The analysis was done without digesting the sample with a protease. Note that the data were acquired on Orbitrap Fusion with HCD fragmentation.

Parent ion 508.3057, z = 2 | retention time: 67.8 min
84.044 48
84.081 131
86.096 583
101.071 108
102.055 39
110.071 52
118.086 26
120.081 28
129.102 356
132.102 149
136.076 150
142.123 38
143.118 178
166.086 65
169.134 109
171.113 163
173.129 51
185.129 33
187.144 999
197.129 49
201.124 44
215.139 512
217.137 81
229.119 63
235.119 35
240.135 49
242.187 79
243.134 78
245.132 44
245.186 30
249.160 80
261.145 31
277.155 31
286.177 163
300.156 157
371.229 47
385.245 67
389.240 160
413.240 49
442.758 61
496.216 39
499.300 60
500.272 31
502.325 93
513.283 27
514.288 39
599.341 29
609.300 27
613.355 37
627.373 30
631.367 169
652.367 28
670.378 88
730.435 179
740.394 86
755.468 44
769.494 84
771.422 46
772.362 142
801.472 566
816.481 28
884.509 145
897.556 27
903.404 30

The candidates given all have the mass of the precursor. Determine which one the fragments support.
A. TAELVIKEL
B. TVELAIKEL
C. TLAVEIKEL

C: TLAVEIKEL.

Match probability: 0.99
Annotation: a2 = 187.144, imm(L/I) = 86.096, y7 = 801.472, b2 = 215.139, y6 = 730.435, internal AV-CO = 143.118, y5 = 631.367, b3 = 286.177, internal AV = 171.113, y3 = 389.240, internal AVE = 300.156, y1 = 132.102, b8 = 884.509, imm(K-NH3) = 84.081, y4 = 502.325, internal IK = 242.187, y2-H2O = 243.134, b4 = 385.245, internal VE = 229.119, b8++ = 442.758, parent-H2O++ = 499.300, b2-H2O = 197.129, internal LAVE = 413.240, imm(E-H2O) = 84.044, y3-H2O = 371.229, b7 = 755.468, internal VE-CO = 201.124, imm(E) = 102.055, b5 = 514.288, y5-H2O = 613.355, internal LA = 185.129, y2 = 261.145, internal EIKE = 500.272, b6 = 627.373